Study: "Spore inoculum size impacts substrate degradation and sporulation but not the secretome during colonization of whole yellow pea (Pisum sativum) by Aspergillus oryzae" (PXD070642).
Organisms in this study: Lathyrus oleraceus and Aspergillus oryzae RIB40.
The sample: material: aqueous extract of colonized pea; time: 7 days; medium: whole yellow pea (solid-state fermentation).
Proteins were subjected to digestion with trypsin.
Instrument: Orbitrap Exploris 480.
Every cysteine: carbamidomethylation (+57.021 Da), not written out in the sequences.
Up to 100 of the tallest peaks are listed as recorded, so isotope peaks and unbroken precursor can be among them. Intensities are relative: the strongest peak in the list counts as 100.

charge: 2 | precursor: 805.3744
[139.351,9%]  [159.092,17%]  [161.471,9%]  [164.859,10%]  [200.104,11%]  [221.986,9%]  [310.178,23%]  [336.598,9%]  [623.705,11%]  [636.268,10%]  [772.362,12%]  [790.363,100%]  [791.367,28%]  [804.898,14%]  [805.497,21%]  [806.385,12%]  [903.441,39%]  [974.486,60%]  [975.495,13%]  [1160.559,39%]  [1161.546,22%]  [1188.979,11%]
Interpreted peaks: 790.36 [y7]; 903.44 [y8]; 974.49 [y9]; 1160.56 [y10]; 200.10 [b3]; 636.27 [b6]; 772.36 [y7-H2O]; 159.09 [Imm-W]; 791.37 [y7 iso1]; 975.50 [y9 iso1]
Top hit: AAGSYWALPDTSNEK, 90%
Modified residues: none; Elemental formula: C71H104N18O25; Calculated monoisotopic mass: 1608.7420 Da; Error: -4.8 ppm; Share of listed intensity explained: 67%; Cleavages seen: 5 of 14; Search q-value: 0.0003; Source protein: DNA, SC011 (AO090011000198, Q2U128); Protein positions: 514-528; Protein's organism: Aspergillus oryzae